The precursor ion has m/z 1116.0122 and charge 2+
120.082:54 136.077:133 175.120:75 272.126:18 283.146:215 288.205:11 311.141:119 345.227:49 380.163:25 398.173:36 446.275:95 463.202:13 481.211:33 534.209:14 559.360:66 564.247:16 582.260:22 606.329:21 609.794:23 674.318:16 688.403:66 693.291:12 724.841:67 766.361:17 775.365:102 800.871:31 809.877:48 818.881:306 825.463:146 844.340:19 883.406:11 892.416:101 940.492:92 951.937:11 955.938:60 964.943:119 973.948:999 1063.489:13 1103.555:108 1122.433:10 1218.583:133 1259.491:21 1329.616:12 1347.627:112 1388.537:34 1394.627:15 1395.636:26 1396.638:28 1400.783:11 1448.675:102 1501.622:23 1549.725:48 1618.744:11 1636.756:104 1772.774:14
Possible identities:
* [Acetyl]-GGKYFSTTEDYDHEITGLR (good)
Mods: acetylation on the N-terminus | Monoisotopic mass: 2230.0178 Da | Mass error: -3.6 ppm | Explained intensity: 89% | From protein: Pancreatic adenocarcinoma up-regulated factor (ZG16B, Q96DA0) | Protein positions: 24-42 | Organism: Homo sapiens | Precursor neutral mass: 2230.010 Da | Residues the ladder does not order: G1-K3
Labelled peaks: immonium F = 120.082; immonium Y = 136.077; y1 = 175.120; internal YF-CO = 283.146; y2 = 288.205; internal YF = 311.141; y3 = 345.227; internal YFS-H2O = 380.163; internal YFS = 398.173; y4 = 446.275; y5 = 559.360; y10^2 = 609.794; y11^2 = 674.318; y6 = 688.403; y12^2 = 724.841; y13-H2O^2 = 766.361; y13^2 = 775.365; y14-H2O^2 = 809.877; y14^2 = 818.881; y7 = 825.463; y15-H2O^2 = 883.406; y15^2 = 892.416; y8 = 940.492; y16-H2O^2 = 964.943; y16^2 = 973.948; y9 = 1103.555; y10 = 1218.583; y11-H2O = 1329.616; y11 = 1347.627; y12 = 1448.675; y13 = 1549.725; y14-H2O = 1618.744; y14 = 1636.756

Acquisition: Derived from Homo sapiens. Sample conditions: material: saliva; clinical group: healthy; fraction: 3. Peptide fragmentation: HCD.